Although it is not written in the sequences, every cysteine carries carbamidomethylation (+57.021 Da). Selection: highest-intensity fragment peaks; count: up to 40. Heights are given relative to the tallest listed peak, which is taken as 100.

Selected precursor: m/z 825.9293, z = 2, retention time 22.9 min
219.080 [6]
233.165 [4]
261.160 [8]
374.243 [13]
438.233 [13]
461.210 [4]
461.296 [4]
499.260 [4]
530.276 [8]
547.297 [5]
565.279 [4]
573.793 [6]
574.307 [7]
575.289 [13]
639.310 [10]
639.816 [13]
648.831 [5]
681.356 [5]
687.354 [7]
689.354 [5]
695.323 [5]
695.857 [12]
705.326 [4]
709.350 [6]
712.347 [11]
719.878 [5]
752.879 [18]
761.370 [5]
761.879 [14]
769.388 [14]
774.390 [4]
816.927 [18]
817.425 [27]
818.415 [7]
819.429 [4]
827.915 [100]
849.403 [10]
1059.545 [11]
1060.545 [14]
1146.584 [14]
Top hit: IFLMSPLHHHYQK
Estimated probability: 99%
Could also be: nothing close
Modifications: none | Chemical formula: C78H115N21O17S | Monoisotopic mass: 1649.8501 Da | Mass error: -3.6 ppm | Intensity explained: 58% | Bonds covered: 10 of 12 | Measured neutral mass: 1649.844 Da | Order taken from the database: P6-L7, Y11-Q12
Fragment ions:
- 219.08: int(MS)
- 233.17: a2
- 261.16: b2
- 374.24: b3
- 438.23: y3
- 530.28: y8(2+)
- 565.28: y9-NH3(2+)
- 573.79: y9(2+)
- 574.31: b5-H2O
- 575.29: y4
- 639.31: y10(2+)
- 639.82: y10(2+) 13C
- 695.32: y5-NH3
- 695.86: y11(2+)
- 712.35: y5
- 752.88: b12(2+)
- 769.39: y12(2+)
- 816.93: p-H2O(2+)
- 817.43: p-NH3(2+)
- 849.40: y6
- 1059.55: y8
- 1060.55: y8 13C
- 1146.58: y9

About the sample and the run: Species: Flavobacterium sp. F52. Recorded for this sample: material: whole cells; medium: minimal A medium with glucose. Digestion: trypsin. Instrument for these spectra: Orbitrap Fusion.